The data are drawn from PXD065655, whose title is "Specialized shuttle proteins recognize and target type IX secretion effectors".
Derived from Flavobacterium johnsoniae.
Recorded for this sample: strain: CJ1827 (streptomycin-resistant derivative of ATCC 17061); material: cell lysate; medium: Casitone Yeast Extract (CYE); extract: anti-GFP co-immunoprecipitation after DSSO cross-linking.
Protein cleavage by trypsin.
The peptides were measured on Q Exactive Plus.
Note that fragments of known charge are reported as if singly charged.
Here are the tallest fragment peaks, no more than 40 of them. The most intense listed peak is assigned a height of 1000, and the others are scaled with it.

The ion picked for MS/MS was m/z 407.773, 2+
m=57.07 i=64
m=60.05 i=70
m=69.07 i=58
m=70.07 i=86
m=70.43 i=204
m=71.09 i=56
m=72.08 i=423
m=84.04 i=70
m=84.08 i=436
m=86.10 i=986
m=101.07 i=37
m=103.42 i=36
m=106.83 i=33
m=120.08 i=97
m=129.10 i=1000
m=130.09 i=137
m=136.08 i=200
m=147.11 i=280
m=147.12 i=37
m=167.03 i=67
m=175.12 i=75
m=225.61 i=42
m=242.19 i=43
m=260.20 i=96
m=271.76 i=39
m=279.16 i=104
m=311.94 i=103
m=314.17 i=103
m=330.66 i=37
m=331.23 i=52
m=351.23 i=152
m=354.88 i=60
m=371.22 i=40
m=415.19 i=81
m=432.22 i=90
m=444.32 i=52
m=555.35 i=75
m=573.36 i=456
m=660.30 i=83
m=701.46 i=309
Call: IKELALK (probable)
PTMs: none | Chemical formula: C38H71N9O10 | Calculated mass: 813.5324 Da | Matched intensity: 66% | Bond coverage: 6 of 6 | Neutral mass: 813.531 Da
Interpreted peaks: 129.10 (y1-18), 86.10 (immonium L/I), 573.36 (y5), 84.08 (immonium K-17), 701.46 (y6), 147.11 (y1), 351.23 (y6^2), 130.09 (y1-17), 314.17 (ELA internal), 260.20 (y2), 555.35 (b5), 84.04 (immonium E-18), 444.32 (y4), 331.23 (y3), 242.19 (b2), 371.22 (b3)